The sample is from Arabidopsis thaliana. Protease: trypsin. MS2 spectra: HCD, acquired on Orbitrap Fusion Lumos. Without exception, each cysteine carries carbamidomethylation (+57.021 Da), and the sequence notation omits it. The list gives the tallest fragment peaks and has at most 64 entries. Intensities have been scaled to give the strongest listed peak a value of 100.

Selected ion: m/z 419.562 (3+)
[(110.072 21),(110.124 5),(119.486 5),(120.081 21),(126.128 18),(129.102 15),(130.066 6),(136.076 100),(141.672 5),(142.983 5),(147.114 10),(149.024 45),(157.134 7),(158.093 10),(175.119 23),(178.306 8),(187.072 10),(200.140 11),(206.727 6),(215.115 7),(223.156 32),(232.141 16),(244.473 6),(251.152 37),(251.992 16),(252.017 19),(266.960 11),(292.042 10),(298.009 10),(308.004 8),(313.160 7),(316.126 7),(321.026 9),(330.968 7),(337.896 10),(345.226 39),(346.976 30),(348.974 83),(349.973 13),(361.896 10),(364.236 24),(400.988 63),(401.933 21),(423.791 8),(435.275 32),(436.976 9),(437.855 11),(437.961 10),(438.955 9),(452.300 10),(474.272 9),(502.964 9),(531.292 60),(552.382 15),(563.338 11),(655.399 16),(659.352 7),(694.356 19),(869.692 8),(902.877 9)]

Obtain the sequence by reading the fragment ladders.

The precursor at m/z 419.562, charge 3+, has a neutral mass of 1255.664 Da.

y series, read from the C-terminus, beginning at water plus a proton (19.018):
y1 175.119: +156.101 = R
y2 232.141: +57.022 = G
y3 345.226: +113.085 = L/I
y4 474.272: +129.046 = E
y5 531.292: +57.020 = G
y6 694.356: +163.064 = Y
From the last y ion to the intact peptide (MH+): 562.32 = an unassigned stretch

Reading the b ions from the N-terminus, with a proton (1.007) as the start:
b2 251.152: +250.145 = maybe H + L/I; order not shown
b3 364.236: +113.084 = L/I
b4 435.275: +71.039 = A
b5 563.338: +128.063 = Q

These singly charged ions give only part of the sequence: [gap 250.145]LAQYGELGR. Any L could be I.

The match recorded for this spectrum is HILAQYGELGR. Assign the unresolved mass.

The gap of 250.145 is HI, calculated 250.143.
Whole peptide: calculated 1255.667 Da, measured 1255.664.

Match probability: 99%
Peak assignments:
| m/z | ion |
|---|---|
| 110.072 | H immonium |
| 136.076 | Y immonium |
| 158.093 | y1-NH3+ |
| 175.119 | y1+ |
| 187.072 | internal GE |
| 215.115 | y2-NH3+ |
| 223.156 | a2+ |
| 232.141 | y2+ |
| 251.152 | b2+ |
| 345.226 | y3+ |
| 364.236 | b3+ |
| 435.275 | b4+ |
| 474.272 | y4+ |
| 531.292 | y5+ |
| 563.338 | b5+ |
| 694.356 | y6+ |